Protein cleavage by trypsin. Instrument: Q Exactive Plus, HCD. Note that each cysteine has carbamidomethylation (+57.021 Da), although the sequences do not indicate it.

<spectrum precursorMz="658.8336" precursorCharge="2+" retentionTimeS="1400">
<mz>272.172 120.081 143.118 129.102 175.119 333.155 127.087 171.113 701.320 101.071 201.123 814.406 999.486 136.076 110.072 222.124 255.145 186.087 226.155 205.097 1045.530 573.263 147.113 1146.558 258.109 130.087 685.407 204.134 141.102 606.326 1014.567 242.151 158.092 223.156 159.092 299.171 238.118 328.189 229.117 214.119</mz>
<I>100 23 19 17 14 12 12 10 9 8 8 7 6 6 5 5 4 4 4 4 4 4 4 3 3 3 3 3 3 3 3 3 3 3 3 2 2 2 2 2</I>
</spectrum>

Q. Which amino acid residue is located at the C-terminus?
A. Arginine, i.e. R.

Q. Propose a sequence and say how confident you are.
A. AVFGQIQADDPR
ID confidence: confident
Also possible: none in contention

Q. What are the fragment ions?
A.
ion	m/z
y2	272.172
imm(F)	120.081
a2	143.118
y1	175.119
internal-FGQ	333.155
b2	171.113
y6	701.320
imm(Q)	101.071
y7	814.406
y9	999.486
y2-NH3	255.145
internal-GQ	186.087
internal-FG	205.097
y5	573.263
y10	1146.558
internal-QI	242.151
y1-NH3	158.092
internal-GQI	299.171

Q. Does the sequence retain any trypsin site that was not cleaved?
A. Zero.